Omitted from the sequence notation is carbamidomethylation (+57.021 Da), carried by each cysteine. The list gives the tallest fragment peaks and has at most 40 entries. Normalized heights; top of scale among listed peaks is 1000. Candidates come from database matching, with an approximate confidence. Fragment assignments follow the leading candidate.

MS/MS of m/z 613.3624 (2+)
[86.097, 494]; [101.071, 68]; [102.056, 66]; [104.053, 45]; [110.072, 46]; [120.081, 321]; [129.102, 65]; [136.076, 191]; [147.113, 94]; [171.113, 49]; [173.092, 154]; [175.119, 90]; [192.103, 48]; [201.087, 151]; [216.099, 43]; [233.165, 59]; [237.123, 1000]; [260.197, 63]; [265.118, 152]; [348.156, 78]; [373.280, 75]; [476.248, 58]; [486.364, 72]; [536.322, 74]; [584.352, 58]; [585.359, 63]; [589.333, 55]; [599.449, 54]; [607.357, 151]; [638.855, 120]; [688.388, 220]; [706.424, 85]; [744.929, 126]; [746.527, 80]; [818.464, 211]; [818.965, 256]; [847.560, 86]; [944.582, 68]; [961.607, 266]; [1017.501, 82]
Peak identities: 147.113 y1 +K, 260.197 y2 +L, 373.280 y3 +L, 486.364 y4 +L, 599.449 y5 +L, 847.560 y7 +TF, 961.607 y8 +N, 265.118 b2 +TY, 129.102 y1-H2O, 944.582 y8-NH3, 237.123 a2, 216.099 int(NT), 476.248 int(NTFL), 86.097 immonium L/I, 120.081 immonium F, 136.076 immonium Y
Sequences that fit:
- TYNTFLLLLK, 99%
PTMs: none; Monoisotopic mass: 1224.7118 Da; Mass error: -1.3 ppm; Share of listed intensity explained: 56%; Neutral mass: 1224.710 Da; Order taken from the database: T1-Y2, T4-F5
Looks chimeric with: AEFLVGRDEIVAFLTR, 3+, precursor 612.67. Ions: 175.119 y1, 201.087 b2, 348.156 b3, 536.322 y4, 607.357 y5, 706.424 y6, 1017.501 b9

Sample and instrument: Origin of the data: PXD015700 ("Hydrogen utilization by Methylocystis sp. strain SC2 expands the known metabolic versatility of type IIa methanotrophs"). The sample was taken from Methylocystis hydrogenophila. The digestion used trypsin. These spectra were measured on Q Exactive.